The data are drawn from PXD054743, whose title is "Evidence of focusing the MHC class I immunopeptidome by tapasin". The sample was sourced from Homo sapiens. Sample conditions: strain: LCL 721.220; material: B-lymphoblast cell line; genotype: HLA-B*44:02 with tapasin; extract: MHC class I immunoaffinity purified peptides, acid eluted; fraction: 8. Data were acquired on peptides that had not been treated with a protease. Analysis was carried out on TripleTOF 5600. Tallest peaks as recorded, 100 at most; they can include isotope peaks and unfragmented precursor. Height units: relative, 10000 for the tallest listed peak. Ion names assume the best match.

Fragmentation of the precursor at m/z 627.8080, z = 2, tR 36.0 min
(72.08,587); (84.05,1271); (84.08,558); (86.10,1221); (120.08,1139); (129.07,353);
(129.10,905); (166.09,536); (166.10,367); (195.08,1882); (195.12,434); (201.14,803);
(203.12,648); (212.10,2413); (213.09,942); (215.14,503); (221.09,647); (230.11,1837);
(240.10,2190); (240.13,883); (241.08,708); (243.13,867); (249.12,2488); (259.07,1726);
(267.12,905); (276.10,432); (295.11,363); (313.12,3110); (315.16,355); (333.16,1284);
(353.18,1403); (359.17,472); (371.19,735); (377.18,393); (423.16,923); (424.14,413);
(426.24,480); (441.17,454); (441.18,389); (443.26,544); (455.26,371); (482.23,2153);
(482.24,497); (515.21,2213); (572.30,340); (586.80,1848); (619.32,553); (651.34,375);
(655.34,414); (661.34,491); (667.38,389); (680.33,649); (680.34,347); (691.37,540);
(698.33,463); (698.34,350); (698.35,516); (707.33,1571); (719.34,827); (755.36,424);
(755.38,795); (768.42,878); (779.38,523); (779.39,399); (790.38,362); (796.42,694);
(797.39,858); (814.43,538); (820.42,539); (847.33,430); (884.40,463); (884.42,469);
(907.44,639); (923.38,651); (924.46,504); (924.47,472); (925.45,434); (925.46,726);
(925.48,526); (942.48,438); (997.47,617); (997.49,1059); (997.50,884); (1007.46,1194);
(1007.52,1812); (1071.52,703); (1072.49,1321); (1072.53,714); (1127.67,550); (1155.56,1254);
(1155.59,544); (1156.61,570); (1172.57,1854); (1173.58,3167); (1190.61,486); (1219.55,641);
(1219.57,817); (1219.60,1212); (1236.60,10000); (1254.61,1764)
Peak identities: [(166.09, "y1+"), (313.12, "y2+"), (441.18, "y3+"), (755.38, "y6+"), (884.42, "y7+"), (997.50, "y8+"), (371.19, "b3+"), (814.43, "b7+"), (942.48, "b8+"), (249.12, "y2-CH4SO+"), (377.18, "y3-CH4SO+"), (424.14, "y3-NH3+"), (820.42, "y7-CH4SO+"), (240.10, "b2-H2O+"), (241.08, "b2-NH3+"), (353.18, "b3-H2O+"), (482.23, "b4-H2O+"), (698.34, "b6-NH3+"), (796.42, "b7-H2O+"), (924.47, "b8-H2O+"), (925.46, "b8-NH3+"), (1071.52, "b9-H2O+"), (1072.49, "b9-NH3+"), (230.11, "a2+"), (1254.61, "precursor+"), (443.26, "int(KSVQ)"), (120.08, "F immonium"), (925.48, "b8-H2O+ 13C")]
Proposed sequence: QELEKSVQM[Oxidation]F
How sure: firm
Formula: C54H87N13O19S
Backbone bonds with an ion: 6 of 9
Protein's organism: Homo sapiens
Residues the ladder does not order: Q1-E2, K5-V7